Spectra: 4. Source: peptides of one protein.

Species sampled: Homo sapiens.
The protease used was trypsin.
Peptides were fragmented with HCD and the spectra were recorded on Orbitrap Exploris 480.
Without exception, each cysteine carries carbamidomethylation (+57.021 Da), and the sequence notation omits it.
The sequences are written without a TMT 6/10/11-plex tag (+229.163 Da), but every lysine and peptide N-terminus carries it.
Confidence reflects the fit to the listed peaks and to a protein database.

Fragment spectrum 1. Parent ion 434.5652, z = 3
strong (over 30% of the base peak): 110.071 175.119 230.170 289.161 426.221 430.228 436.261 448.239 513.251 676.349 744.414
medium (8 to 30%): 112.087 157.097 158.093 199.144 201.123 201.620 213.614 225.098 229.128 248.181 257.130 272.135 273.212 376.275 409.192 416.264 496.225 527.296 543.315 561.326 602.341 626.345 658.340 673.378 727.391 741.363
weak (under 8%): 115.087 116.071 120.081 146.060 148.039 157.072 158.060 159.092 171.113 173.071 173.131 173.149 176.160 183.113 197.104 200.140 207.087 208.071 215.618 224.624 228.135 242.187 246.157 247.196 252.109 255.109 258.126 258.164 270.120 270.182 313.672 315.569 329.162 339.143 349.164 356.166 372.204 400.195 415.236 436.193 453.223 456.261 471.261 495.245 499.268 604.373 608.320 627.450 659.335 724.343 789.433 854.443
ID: W[Dioxidation]LDLSHNR [0.90]
Matched peaks:
ion	m/z
immonium H	110.071
immonium R-NH3	112.087
y1-NH3	158.093
immonium W	159.092
y1	175.119
internal LS-H2O	183.113
internal SH-CO	197.104
internal LS	201.123
internal SH-H2O	207.087
y3 2+	213.614
internal SH	225.098
intact tag	230.170
internal HN	252.109
y4 2+	257.130
y2-NH3	272.135
y2	289.161
y5 2+	313.672
internal SHN	339.143
y3-NH3	409.192
y3	426.221
b1	448.239
y4-H2O	495.245
y4-NH3	496.225
y4	513.251
b2-H2O	543.315
b2	561.326
y5-H2O	608.320
b3-H2O	658.340
b3	676.349
y6-NH3	724.343
y6	741.363
b4	789.433
y7	854.443

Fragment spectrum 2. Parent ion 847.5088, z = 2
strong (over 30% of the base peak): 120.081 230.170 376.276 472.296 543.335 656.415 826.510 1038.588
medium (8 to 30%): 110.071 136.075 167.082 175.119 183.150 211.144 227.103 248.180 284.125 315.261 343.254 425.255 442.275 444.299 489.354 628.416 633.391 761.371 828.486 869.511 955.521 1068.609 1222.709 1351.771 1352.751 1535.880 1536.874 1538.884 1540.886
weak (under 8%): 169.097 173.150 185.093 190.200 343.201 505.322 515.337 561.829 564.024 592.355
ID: LEALPN[Deamidated]SLLAPLGR [0.99]
Matched peaks:
ion	m/z
internal AP	169.097
y1	175.119
internal LP-CO	183.150
internal LP	211.144
intact tag	230.170
a1	315.261
b1	343.254
y4-NH3	425.255
y4	442.275
a2	444.299
b2	472.296
a3	515.337
b3	543.335
a4	628.416
b4	656.415
y8	826.510
b7	955.521
y10	1038.588
b8	1068.609
y12	1222.709
y13	1351.771

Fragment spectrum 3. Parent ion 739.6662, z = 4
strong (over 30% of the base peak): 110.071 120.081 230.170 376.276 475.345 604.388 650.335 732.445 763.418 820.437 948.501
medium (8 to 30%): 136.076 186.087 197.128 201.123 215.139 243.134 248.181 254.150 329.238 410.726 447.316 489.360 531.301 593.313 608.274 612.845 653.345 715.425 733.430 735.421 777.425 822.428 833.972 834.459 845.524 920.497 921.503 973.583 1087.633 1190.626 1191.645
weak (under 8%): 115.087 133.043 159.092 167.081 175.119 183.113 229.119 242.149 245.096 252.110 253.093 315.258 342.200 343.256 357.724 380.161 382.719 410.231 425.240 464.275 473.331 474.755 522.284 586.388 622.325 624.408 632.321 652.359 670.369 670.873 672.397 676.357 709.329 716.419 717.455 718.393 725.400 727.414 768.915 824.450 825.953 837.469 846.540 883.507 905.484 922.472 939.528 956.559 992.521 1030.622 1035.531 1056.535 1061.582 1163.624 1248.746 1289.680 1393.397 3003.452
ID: SFEGLGQLEVLTLDHNQLQEVK [0.90]
Matched peaks:
ion	m/z
immonium H	110.071
immonium F	120.081
internal GQ	186.087
internal LT-H2O	197.128
internal EV-CO	201.123
internal LT	215.139
internal EV	229.119
intact tag	230.170
internal QL	242.149
internal LE	243.134
internal HN	252.110
internal DH	253.093
internal LEV	342.200
y4-H2O 2+	357.724
y1	376.276
b2	464.275
y2	475.345
b3	593.313
y3	604.388
y8 2+	612.845
b4-H2O	632.321
b4	650.335
y9 2+	670.369
y9 2+ isotope	670.873
y4-NH3	715.425
y10-NH3 2+	718.393
y4	732.445
a5	735.421
b5	763.418
y11-NH3 2+	768.915
y11 2+	777.425
b6	820.437
y12 2+	833.972
y5	845.524
y13 2+	883.507
b7	948.501
y6-NH3	956.559
y6	973.583
b8	1061.582
y7	1087.633
b9	1190.626
b10	1289.680

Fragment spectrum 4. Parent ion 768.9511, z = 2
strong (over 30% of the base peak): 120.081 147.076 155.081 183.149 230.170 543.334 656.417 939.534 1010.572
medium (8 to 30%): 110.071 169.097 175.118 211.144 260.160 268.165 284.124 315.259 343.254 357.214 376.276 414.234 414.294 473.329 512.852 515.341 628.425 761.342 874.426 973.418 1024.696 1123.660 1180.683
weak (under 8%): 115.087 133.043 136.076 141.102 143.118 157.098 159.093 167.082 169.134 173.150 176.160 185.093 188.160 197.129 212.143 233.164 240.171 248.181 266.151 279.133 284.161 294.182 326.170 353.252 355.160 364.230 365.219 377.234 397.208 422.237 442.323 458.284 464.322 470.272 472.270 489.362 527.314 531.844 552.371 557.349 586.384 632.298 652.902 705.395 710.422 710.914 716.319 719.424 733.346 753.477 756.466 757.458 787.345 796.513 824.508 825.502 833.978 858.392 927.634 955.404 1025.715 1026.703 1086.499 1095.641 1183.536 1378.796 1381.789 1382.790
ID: LAELPADALGPLQ [0.90]
Matched peaks:
ion	m/z
internal PA-CO	141.102
y1	147.076
internal GP	155.081
internal PA	169.097
internal LP-CO	183.149
internal LP	211.144
intact tag	230.170
y2	260.160
internal LGP	268.165
internal PAD	284.124
a1	315.259
b1	343.254
internal PADA	355.160
y3	357.214
y4-NH3	397.208
y4	414.234
b2	414.294
a3	515.341
y5	527.314
b3	543.334
a4	628.425
b4	656.417
b5	753.477
a6	796.513
b6	824.508
b7	939.534
b8	1010.572
b9	1123.660
b10	1180.683

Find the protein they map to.
Insulin-like growth factor-binding protein complex acid labile subunit (IGFALS, P35858).

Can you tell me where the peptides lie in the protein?
WLDLSHNR (270-277), SFEGLGQLEVLTLDHNQLQEVK (333-354), LAELPADALGPLQ (470-482), LEALPNSLLAPLGR (494-507).

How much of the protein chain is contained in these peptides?
57 of 605 residues (9%).